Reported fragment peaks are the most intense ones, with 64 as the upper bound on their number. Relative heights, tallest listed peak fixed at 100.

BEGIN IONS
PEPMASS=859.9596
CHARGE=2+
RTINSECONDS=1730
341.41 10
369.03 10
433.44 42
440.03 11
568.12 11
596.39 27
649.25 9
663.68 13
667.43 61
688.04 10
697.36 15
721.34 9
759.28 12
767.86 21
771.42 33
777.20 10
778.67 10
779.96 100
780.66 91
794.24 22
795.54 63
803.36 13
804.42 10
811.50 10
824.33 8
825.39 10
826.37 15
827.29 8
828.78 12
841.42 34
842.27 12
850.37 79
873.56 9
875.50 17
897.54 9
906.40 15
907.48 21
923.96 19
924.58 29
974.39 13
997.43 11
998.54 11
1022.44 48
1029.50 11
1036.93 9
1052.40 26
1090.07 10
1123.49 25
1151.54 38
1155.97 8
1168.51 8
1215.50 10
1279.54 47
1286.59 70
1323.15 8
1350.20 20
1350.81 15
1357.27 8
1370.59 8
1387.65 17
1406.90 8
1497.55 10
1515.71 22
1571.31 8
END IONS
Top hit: AIALAQENIQAYTQGK [very strong, 99%]
Mods: none | Molecular formula: C75H123N21O25 | Calculated mass: 1717.8999 Da | Mass error: +2.8 ppm | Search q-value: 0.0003 | Protein match: Leucine--tRNA ligase (leuS, A0A1F2PEZ4) | Protein positions: 770-785 | Residues the ladder does not order: A3-L4, G15-K16
Labelled peaks:
| m/z | ion |
|---|---|
| 1286.59 | b12 |
| 795.54 | y7 |
| 667.43 | y6 |
| 1022.44 | y9 |
| 1279.54 | y11 |
| 433.44 | y4 |
| 1151.54 | y10 |
| 924.58 | b9 |
| 596.39 | y5 |
| 1052.40 | b10 |
| 1123.49 | b11 |
| 794.24 | b8-NH3 |
| 1515.71 | b14 |
| 907.48 | b9-NH3 |
| 767.86 | y14++ |
| 1387.65 | b13 |
| 697.36 | b7 |
| 906.40 | b9-H2O |
| 1350.81 | y12 |
| 568.12 | b6 |
| 440.03 | b5 |
| 369.03 | b4 |
| 811.50 | b8 |
| 649.25 | y6-H2O |
| 824.33 | y15++ |
| 1370.59 | b13-NH3 |

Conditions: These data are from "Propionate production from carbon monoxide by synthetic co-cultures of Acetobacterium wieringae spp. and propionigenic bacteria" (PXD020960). Organisms in this study: Acetobacterium wieringae and Anaerotignum neopropionicum DSM 3847. The sample: strain: Acetobacterium wieringae strain JM + Anaerotignum neopropionicum DSM 3847; material: cell pellet; treatment: carbon monoxide with 20 mM acetate; medium: basal medium with 1 mM formate, 0.1 g/L yeast extract, 20 mM acetate, CO/N2/CO2 (50:30:20) headspace; time: day 4; extract: SDS lysate, in-gel trypsin digest; fraction: gel slice 1. The enzyme used for digestion was trypsin. Spectra from LTQ Orbitrap, fragmentation method CID. Expect fragment mass errors of up to 0.5 m/z.